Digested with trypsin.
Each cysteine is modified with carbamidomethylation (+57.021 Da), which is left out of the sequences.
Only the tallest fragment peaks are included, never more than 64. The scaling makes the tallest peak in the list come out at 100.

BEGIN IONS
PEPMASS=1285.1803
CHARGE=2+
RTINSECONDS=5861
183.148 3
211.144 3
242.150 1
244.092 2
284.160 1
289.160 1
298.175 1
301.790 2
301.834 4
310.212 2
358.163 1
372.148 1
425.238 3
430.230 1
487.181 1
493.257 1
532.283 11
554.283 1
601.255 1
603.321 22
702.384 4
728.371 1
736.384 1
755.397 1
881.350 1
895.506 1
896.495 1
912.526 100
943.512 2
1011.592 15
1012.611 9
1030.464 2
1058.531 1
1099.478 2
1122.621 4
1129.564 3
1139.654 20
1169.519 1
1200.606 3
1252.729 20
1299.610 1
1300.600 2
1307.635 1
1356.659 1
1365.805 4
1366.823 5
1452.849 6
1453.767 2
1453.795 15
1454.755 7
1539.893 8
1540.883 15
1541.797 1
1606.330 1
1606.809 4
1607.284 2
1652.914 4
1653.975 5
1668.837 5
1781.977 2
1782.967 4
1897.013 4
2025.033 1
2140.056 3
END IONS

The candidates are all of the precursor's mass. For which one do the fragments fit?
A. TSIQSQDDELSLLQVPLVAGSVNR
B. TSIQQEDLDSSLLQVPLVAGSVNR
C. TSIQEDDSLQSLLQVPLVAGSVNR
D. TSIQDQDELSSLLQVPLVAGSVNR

Option: D; peptide: TSIQDQDELSSLLQVPLVAGSVNR.

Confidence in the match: secure
Assignments: 289.160 [y2], 532.283 [y5], 603.321 [y6], 702.384 [y7], 912.526 [y9], 1011.592 [y10], 1139.654 [y11], 1252.729 [y12], 1365.805 [y13], 1452.849 [y14], 1539.893 [y15], 1781.977 [y17], 1897.013 [y18], 430.230 [b4], 1030.464 [b9], 895.506 [y9-NH3], 1122.621 [y11-NH3], 284.160 [b3-H2O], 1099.478 [b10-H2O], 1299.610 [b12-H2O], 1300.600 [b12-NH3], 183.148 [PL-CO internal], 211.144 [PL internal], 242.150 [IQ internal], 244.092 [QD internal], 310.212 [VPL internal], 358.163 [DEL internal], 372.148 [QDQ internal], 1782.967 [y17 isotope]